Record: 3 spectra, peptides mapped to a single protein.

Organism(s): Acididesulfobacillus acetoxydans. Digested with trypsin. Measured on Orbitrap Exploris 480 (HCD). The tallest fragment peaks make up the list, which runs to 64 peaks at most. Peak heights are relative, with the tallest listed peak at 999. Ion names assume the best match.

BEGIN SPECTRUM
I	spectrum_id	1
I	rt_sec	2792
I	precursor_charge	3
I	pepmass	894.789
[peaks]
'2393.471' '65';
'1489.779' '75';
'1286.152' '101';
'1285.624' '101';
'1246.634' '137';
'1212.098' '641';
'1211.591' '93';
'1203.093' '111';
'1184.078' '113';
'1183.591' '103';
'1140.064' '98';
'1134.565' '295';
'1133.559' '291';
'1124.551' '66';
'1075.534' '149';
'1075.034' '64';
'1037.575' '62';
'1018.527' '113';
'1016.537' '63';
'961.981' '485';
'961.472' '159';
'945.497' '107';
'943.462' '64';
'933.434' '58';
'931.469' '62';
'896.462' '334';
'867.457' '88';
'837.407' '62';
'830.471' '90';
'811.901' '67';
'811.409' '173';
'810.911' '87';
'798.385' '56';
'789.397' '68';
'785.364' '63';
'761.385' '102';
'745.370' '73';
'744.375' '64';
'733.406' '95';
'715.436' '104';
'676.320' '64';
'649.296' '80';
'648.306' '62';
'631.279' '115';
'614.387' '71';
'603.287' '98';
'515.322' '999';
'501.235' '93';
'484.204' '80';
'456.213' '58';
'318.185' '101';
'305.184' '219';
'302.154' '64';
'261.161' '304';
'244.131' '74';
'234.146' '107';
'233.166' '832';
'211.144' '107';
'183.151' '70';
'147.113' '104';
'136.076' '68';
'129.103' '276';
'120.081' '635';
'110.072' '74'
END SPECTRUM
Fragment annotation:
ion	m/z
y1 +K	147.113
y2 +S	234.146
y3 +A	305.184
y5 +PI	515.322
y6 +V	614.387
y7 +T	715.436
y8 +D	830.471
y9 +D	945.497
y11 +GM	1133.559
y12 +L	1246.634
y14 +DK	1489.779
y14^2	745.370
y15^2 +M	810.911
y16^2 +I	867.457
y18^2 +MG	961.472
y20^2 +NI	1075.034
y23^2 +GSE	1211.591
b2 +LF	261.161
b3 +G	318.185
b6 +SEN	648.306
b7 +I	761.385
y1-H2O	129.103
y23-NH3^2	1203.093
b6-NH3	631.279
b7-NH3	744.375
a2	233.166
int PI-CO	183.151
int PI	211.144
int DK	244.131
int IMG	302.154
imm. F	120.081
y20^2+i	1075.534
y11+i	1134.565
Peptide candidates:
- LFGSENIMGIMDKLGMDDTVPIASK, firm, 99%

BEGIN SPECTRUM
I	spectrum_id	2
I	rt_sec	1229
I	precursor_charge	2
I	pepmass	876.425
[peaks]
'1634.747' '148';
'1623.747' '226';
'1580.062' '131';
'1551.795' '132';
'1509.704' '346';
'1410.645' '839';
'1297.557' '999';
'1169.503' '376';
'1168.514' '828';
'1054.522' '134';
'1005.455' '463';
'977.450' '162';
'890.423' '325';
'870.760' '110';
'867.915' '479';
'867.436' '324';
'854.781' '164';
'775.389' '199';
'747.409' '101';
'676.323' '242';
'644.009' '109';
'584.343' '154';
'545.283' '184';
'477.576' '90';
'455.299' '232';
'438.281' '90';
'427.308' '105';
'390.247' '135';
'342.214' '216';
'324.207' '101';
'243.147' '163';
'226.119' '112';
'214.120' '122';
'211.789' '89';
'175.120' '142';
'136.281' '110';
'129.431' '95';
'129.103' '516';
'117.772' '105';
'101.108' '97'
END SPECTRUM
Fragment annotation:
ion	m/z
y1 +R	175.120
y4 +NQQ	545.283
y5 +M	676.323
y6 +V	775.389
y7 +D	890.423
y8 +D	1005.455
y9 +Y	1168.514
y10 +E	1297.557
y11 +L	1410.645
y12 +V	1509.704
y13 +N	1623.747
b2 +KN	243.147
b3 +V	342.214
b4 +L	455.299
b5 +E	584.343
b6 +Y	747.409
b8 +DD	977.450
b2-NH3	226.119
b3-H2O	324.207
a1	101.108
a4	427.308
precursor-NH3^2	867.915
int NV	214.120
Peptide candidates:
- KNVLEYDDVMNQQR, firm, 99%

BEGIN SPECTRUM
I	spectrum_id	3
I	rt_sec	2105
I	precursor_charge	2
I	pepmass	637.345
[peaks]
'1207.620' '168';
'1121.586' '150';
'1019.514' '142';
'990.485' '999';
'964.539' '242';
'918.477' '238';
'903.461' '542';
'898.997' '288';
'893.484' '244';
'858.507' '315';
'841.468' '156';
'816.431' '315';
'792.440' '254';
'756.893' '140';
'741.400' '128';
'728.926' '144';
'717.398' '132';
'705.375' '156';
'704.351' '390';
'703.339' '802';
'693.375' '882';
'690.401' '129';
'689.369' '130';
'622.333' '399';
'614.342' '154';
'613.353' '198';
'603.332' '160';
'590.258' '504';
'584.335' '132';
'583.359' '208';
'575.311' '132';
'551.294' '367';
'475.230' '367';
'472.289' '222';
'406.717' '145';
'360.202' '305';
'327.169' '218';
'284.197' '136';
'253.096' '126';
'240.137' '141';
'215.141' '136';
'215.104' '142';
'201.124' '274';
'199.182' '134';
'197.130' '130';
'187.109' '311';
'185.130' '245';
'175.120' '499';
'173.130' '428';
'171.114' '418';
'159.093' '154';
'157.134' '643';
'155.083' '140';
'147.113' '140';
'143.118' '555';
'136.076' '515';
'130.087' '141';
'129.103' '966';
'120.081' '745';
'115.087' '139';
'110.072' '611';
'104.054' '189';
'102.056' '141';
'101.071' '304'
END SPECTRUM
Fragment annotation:
ion	m/z
y1 +R	175.120
y3 +NA	360.202
y4 +D	475.230
y5 +D	590.258
y6 +L	703.339
y7 +L	816.431
y8 +S	903.461
y9 +S	990.485
b2 +GL	171.114
b3 +L	284.197
a2	143.118
Peptide candidates:
- GLLSSLLDDNAR, firm, 99%

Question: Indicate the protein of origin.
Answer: Protein translocase subunit SecA (secA, A0ABM9R9V2).

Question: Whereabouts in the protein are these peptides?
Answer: GLLSSLLDDNAR (5-16), LFGSENIMGIMDKLGMDDTVPIASK (550-574), KNVLEYDDVMNQQR (596-609).

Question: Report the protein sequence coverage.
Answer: Out of 836 residues, 51; that is 6%.